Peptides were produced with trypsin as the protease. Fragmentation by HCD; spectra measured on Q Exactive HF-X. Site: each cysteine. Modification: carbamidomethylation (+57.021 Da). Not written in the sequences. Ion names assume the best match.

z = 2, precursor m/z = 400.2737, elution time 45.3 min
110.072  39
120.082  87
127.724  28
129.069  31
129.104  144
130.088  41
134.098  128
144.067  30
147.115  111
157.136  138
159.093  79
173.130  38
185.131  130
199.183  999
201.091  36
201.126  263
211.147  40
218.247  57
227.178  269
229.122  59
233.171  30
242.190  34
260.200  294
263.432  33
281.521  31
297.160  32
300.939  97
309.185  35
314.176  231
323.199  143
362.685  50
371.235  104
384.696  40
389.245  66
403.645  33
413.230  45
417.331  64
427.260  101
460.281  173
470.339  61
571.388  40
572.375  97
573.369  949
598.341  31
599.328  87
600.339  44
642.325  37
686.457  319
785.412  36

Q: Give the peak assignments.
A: {"147.12": "y1", "260.20": "y2", "389.25": "y3", "460.28": "y4", "573.37": "y5", "686.46": "y6", "227.18": "b2", "129.10": "y1-H2O", "130.09": "y1-NH3", "242.19": "y2-H2O", "371.24": "y3-H2O", "199.18": "a2", "157.14": "LA-CO internal", "185.13": "LA internal", "201.09": "AE internal", "314.18": "LAE internal", "427.26": "ILAE internal"}

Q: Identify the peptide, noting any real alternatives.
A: IILAELK
Match probability: 0.99
Other possibilities: none

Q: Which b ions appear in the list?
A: b2.

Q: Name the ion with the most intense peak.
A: Identity of m/z 199.183: a2 - the first 2 residues (II), charge 1+, minus CO.

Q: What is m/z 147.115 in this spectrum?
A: The ion at m/z 147.115 is y1, corresponding to the last residue (K), charge 1+.

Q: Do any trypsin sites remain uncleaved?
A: Zero.